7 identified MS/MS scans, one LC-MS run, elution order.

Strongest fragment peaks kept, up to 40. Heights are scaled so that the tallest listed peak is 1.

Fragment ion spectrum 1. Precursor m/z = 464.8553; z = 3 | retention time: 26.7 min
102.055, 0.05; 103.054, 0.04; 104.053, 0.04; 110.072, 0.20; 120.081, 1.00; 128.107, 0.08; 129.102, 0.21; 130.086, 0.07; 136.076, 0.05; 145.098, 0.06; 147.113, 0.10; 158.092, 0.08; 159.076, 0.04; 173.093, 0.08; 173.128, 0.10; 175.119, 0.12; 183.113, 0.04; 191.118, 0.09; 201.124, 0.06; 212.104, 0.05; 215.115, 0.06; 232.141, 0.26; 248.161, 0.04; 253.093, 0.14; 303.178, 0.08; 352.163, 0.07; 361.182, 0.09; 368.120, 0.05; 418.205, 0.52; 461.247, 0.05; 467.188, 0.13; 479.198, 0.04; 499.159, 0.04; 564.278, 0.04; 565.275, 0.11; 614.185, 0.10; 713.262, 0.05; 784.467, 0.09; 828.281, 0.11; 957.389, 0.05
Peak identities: y_1+ +R at 175.119, y_2+ +G at 232.141, y_3+ +E at 361.182, y_4+ +G at 418.205, y_5+ +F at 565.275, b_3+ +VDH at 352.163, b_4+ +D at 467.188, b_6+ +MD at 713.262, b_7+ +D at 828.281, y_1-NH3+ at 158.092, y_2-NH3+ at 215.115, int. DH at 253.093, int. DHD at 368.120, int. DHDM at 499.159, Imm-E at 102.055, Imm-M at 104.053, Imm-H at 110.072, Imm-F at 120.081
Best hit: VDHDMDDFGEGR
Probability correct: 99%

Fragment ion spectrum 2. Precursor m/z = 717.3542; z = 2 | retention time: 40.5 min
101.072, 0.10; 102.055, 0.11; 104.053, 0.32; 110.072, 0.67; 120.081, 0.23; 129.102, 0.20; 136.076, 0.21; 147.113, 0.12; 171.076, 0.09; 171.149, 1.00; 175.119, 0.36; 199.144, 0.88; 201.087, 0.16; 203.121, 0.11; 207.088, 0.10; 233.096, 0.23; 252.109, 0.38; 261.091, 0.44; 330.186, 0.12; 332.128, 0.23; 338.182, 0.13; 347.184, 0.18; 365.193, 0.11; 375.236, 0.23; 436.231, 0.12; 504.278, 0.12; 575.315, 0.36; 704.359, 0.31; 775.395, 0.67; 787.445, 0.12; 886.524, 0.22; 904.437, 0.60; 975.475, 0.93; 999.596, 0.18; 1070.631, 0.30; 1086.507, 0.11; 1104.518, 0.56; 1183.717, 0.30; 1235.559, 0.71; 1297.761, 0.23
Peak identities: y_1+ +R at 175.119, y_3+ +SI at 375.236, y_4+ +E at 504.278, y_5+ +A at 575.315, y_6+ +E at 704.359, y_7+ +A at 775.395, y_8+ +E at 904.437, y_9+ +A at 975.475, y_10+ +E at 1104.518, y_11+ +M at 1235.559, b_2+ +VV at 199.144, b_3+ +M at 330.186, y_10-H2O+ at 1086.507, a_2+ at 171.149, int. EA at 201.087, int. ME-CO at 233.096, int. ME at 261.091, int. MEA at 332.128, Imm-E at 102.055, Imm-M at 104.053
Best hit: VVMEAEAEAESIR
Probability correct: 99%

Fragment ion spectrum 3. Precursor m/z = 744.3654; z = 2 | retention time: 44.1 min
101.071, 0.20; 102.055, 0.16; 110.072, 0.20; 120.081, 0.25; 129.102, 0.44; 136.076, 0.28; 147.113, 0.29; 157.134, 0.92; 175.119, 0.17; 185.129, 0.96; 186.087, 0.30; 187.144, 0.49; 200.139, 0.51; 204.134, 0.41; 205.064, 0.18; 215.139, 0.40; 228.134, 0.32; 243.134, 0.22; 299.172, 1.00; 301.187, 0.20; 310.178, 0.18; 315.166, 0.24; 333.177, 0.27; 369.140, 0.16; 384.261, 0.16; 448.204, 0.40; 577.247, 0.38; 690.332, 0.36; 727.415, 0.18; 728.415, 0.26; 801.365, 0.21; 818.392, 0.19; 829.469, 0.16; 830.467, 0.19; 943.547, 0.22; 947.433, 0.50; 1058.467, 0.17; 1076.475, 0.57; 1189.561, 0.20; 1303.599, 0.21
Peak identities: y_1+ +K at 147.113, y_2+ +Y at 310.178, y_11+ at 1303.599, b_2+ +AI at 185.129, y_1-H2O+ at 129.102, a_2+ at 157.134, Imm-E at 102.055, Imm-Y at 136.076
Best hit: AIMGSM(+15.99)TVEEIYK
Probability correct: 85%
Could also be: AIM(+15.99)GSMTVEEIYK (prob. 5%)

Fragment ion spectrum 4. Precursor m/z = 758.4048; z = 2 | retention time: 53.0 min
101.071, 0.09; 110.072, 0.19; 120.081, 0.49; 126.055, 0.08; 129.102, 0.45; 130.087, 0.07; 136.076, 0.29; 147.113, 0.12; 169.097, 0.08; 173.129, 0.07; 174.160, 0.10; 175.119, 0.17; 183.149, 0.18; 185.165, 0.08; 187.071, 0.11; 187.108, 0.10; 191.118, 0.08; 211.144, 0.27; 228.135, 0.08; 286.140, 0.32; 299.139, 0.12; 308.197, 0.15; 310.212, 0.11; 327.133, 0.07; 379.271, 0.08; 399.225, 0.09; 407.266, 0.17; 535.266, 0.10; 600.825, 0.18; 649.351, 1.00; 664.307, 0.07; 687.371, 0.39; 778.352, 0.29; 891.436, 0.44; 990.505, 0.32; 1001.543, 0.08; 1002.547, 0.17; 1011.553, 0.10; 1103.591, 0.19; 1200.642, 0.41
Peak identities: y_1+ +R at 175.119, y_4+ +TQM at 535.266, y_5+ +E at 664.307, y_6+ +N at 778.352, y_7+ +I at 891.436, y_8+ +V at 990.505, y_9+ +L at 1103.591, y_10+ +P at 1200.642, y_10++ at 600.825, y_11++ +P at 649.351, a_2+ at 191.118, int. AP at 169.097, int. PL-CO at 183.149, int. PL at 211.144, int. IN at 228.135, int. PPL at 308.197, int. PLV at 310.212, int. PPLV at 407.266, Imm-Q at 101.071, Imm-F at 120.081
Best hit: FAPPLVINETQMR
Probability correct: 99%

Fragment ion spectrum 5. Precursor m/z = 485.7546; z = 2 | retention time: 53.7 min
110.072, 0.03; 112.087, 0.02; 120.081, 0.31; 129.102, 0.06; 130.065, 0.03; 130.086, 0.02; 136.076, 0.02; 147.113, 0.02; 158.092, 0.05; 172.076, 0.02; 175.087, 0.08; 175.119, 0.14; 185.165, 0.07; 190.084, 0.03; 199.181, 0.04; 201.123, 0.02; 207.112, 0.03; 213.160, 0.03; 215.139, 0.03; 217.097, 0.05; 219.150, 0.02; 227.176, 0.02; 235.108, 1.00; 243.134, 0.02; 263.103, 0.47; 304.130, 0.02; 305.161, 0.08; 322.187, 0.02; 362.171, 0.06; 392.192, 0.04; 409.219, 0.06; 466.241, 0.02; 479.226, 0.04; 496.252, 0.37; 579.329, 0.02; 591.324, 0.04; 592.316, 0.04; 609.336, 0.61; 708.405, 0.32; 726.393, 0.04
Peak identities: y_1+ +R at 175.119, y_2+ +F at 322.187, y_3+ +S at 409.219, y_4+ +S at 496.252, y_5+ +L at 609.336, y_6+ +V at 708.405, b_2+ +DF at 263.103, b_3+ +V at 362.171, y_1-NH3+ at 158.092, y_2-NH3+ at 305.161, y_3-NH3+ at 392.192, y_4-NH3+ at 479.226, y_5-H2O+ at 591.324, a_2+ at 235.108, int. VL-CO at 185.165, int. LS at 201.123, int. VL at 213.160, Imm-R-NH3 at 112.087, Imm-F at 120.081
Best hit: DFVLSSFR
Probability correct: 99%

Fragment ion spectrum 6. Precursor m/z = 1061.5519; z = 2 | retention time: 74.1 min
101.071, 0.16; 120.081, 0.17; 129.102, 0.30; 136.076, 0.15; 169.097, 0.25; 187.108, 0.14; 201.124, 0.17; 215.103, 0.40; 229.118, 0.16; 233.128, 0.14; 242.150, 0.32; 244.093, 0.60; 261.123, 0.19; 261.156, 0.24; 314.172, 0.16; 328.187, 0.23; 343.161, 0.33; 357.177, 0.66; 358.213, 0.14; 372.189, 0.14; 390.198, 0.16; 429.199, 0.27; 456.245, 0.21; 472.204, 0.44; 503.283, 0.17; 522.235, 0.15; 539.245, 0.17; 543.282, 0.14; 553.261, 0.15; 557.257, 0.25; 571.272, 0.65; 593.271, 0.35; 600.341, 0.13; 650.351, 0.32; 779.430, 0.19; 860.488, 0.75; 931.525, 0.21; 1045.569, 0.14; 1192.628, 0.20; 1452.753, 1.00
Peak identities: y_2+ +NK at 261.156, y_3+ +E at 390.198, y_4+ +L at 503.283, y_5+ +F at 650.351, y_7+ +PI at 860.488, y_8+ +A at 931.525, y_9+ +N at 1045.569, y_10+ +F at 1192.628, y_12+ +PY at 1452.753, b_2+ +VD at 215.103, b_3+ +I at 328.187, b_4+ +Q at 456.245, b_5+ +D at 571.272, y_1-H2O+ at 129.102, y_3-H2O+ at 372.189, b_5-H2O+ at 553.261, a_2+ at 187.108, a_5+ at 543.282, int. AP at 169.097, int. DI-CO at 201.124, int. DI at 229.118, int. PY-CO at 233.128, int. IQ at 242.150, int. QD at 244.093, int. PY at 261.123, int. QDV at 343.161, int. DIQ at 357.177, int. PIF at 358.213, int. DIQD at 472.204, int. PYFN at 522.235, int. PYFNA at 593.271, int. PIFLE at 600.341, Imm-Q at 101.071, Imm-F at 120.081, Imm-Y at 136.076
Best hit: VDIQDVPYFNAPIFLENK
Probability correct: 99%

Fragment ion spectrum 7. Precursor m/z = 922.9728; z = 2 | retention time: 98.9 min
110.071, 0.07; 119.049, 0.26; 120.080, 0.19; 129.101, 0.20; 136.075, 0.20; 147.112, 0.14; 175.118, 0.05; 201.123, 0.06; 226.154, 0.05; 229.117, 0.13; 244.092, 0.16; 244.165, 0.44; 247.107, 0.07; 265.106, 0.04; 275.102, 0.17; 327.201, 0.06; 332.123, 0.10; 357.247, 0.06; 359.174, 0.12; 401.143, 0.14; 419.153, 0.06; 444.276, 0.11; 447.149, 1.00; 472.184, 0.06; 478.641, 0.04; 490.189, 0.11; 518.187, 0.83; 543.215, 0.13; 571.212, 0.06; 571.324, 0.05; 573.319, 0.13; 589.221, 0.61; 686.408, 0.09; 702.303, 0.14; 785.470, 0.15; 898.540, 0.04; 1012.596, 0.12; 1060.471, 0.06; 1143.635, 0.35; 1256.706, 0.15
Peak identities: y_1+ +K at 147.112, y_2+ +P at 244.165, y_3+ +L at 357.247, y_4+ +S at 444.276, y_5+ +E at 573.319, y_6+ +L at 686.408, y_7+ +V at 785.470, y_9+ +NI at 1012.596, y_10+ +M at 1143.635, y_11+ +I at 1256.706, b_2+ +(-17.03)-QY at 275.102, b_3+ +G at 332.123, b_4+ +D at 447.149, b_5+ +A at 518.187, b_6+ +A at 589.221, b_7+ +I at 702.303, b_10+ +MNI at 1060.471, y_1-H2O+ at 129.101, y_2-H2O+ at 226.154, b_6-H2O+ at 571.212, a_2+ at 247.107, a_4+ at 419.153, a_5+ at 490.189, int. SL at 201.123, int. GDA at 244.092, int. NIV at 327.201, int. IMN at 359.174, Imm-Y at 136.075
Best hit: (-17.03)-QYGDAAIMNIVLESLPK
Probability correct: 90%

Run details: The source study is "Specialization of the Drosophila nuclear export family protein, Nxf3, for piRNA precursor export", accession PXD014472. Organism: Drosophila melanogaster. The study asks how piRNA precursors from dual-strand clusters in Drosophila ovaries are exported from the nucleus, and identifies Bootlegger and Nxf3 as required factors. Nxf3 was immunoprecipitated from wild-type ovaries and its co-purifying proteins were identified by mass spectrometry. Ovaries from about 100 w1118 flies lysed in RIPA buffer, Nxf3 immunoprecipitated with an antibody on protein A/G magnetic beads, trypsin-digested on beads, analysed on a Q Exactive HF and searched with SequestHT in Proteome Discoverer 2.2. Proteolysis was carried out with trypsin. Instrument and fragmentation method: Q Exactive HF, HCD.